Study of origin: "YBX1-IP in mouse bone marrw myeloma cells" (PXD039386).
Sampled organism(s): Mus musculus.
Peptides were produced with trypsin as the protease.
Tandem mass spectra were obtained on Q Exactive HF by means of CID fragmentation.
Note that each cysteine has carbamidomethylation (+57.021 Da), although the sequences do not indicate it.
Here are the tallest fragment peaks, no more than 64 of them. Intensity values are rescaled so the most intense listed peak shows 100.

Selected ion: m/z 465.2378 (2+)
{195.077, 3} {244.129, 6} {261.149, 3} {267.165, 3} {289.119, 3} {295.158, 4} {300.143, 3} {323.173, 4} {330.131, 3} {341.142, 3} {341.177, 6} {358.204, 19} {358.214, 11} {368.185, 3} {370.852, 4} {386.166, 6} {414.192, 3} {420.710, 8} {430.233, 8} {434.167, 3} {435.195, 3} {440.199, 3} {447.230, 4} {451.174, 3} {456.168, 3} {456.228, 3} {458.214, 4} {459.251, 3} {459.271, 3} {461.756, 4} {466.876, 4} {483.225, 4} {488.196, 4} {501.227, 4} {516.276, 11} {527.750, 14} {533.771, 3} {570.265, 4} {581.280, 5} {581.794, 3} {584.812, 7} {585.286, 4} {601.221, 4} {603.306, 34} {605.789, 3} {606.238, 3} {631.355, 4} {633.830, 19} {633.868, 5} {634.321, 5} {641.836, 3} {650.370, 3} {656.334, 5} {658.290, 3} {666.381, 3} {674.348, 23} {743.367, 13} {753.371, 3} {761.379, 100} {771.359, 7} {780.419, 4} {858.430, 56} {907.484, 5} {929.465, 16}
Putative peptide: APSASGTPNK (very high)
PTMs: none | Chemical formula: C38H64N12O15 | Calculated mass: 928.4614 Da | Error: -0.4 ppm | Intensity explained: 58% | Bonds covered: 7 of 9 | Protein match: Caldesmon 1 (Cald1, E9QA15) | Organism: Mus musculus
Interpreted peaks: 244.129 -> y2-NH3+; 341.177 -> y3-NH3+; 358.204 -> y3+; 414.192 -> b5+; 420.710 -> y9-H2O++; 456.228 -> precursor-H2O++; 459.251 -> y4+; 501.227 -> int. PSASGT; 516.276 -> y5+; 603.306 -> y6+; 656.334 -> y7-H2O+; 674.348 -> y7+; 743.367 -> y8-H2O+; 761.379 -> y8+; 858.430 -> y9+; 929.465 -> precursor+